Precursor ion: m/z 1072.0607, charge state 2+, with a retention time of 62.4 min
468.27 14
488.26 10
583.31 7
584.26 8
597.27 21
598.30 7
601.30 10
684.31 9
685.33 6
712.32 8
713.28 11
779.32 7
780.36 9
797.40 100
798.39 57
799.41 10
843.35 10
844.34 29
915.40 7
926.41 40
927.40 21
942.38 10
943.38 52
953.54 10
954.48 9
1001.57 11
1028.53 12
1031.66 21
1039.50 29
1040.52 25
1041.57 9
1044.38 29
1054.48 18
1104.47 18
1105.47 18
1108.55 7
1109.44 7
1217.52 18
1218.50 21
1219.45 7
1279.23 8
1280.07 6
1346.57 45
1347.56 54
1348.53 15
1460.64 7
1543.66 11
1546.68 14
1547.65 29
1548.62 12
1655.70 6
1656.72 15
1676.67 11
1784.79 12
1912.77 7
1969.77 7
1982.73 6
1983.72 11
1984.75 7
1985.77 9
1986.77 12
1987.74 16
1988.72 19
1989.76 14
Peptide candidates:
1) [TMTpro]-YESLELC[Trioxidation]RPVLQQGR (prob. 0.85)
Modifications: a TMTpro tag on the N-terminus and trioxidation on C7
Chemical formula: C85[13C]7H152N24[15N]2O30S
Theoretical neutral mass: 2142.1064 Da
Mass error: +0.2 ppm
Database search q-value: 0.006
Source protein: Clathrin heavy chain 1 (CLTC, Q00610)
Order taken from the database: L4-E5, R8-V10, Q12-R15
Peak annotations: b1 468.27 | y4 488.26 | y5-H2O 583.31 | y5-NH3 584.26 | b2 597.27 | b2 isotope 598.30 | y5 601.30 | b3 684.31 | b4-H2O 779.32 | y7-NH3 or b4-NH3 780.36 | y7 or b4 797.40 | b5 926.41 | b5 isotope 927.40 | y8 953.54 | b6 1039.50 | y9 1104.47 | y10 1217.52 | y11 or b8 1346.57 | y13 1546.68 | b11 1655.70

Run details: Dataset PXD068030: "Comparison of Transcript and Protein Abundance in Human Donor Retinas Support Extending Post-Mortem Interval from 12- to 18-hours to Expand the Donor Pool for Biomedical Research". Organism: Homo sapiens. Protease for the digest: trypsin. Which instrument and fragmentation? Orbitrap Eclipse and CID. Low-resolution MS/MS; allow 0.5 m/z on fragment masses.